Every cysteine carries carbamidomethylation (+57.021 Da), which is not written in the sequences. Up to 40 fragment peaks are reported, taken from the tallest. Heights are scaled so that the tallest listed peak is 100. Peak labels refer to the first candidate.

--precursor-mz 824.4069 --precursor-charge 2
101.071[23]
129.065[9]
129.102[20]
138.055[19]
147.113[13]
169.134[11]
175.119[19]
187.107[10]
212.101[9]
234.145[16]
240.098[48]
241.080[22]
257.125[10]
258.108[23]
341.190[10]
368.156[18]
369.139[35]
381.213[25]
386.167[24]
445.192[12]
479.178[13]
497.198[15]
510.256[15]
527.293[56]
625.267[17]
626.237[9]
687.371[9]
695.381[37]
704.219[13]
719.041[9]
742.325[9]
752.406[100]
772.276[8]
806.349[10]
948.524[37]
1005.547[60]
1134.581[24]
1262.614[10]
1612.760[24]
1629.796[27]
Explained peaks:
187.107 y2 +PA
527.293 y5 +PSR
695.381 y7 +PA
752.406 y8 +G
948.524 y10 +PV
1005.547 y11 +G
1134.581 y12 +E
258.108 b2 +QE
386.167 b3 +Q
240.098 b2-H2O
241.080 b2-NH3
368.156 b3-H2O
369.139 b3-NH3
497.198 b4-NH3
626.237 b5-NH3
101.071 a1
257.125 int. QQ
Best match: QEQQEGPVGPAPSRPA
Certainty: very strong
Elemental formula: C69H110N22O25; Calculated mass: 1646.8012 Da; Mass error: -1.2 ppm; Backbone bonds with an ion: 9 of 15; From protein: ATP-dependent RNA helicase DDX54 (DDX54, Q8TDD1); Species: Homo sapiens; Neutral mass: 1646.799 Da; Specificity: one end was not made by the enzyme; Order taken from the database: Q1-E2, P7-V8, P10-A11, P12-R14, P15-A16

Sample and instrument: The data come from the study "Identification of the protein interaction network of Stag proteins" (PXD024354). Taxonomy: Homo sapiens. Experimental condition: strain: HCT116 RAD21-mAID-mClover OsTIR1; material: chromatin-bound protein immunoprecipitate. The protease here was trypsin. The mass spectrometer used for acquisition was Q Exactive. Peaks come from MaxQuant's processed lists, in which most multiply charged fragments are given as 1+.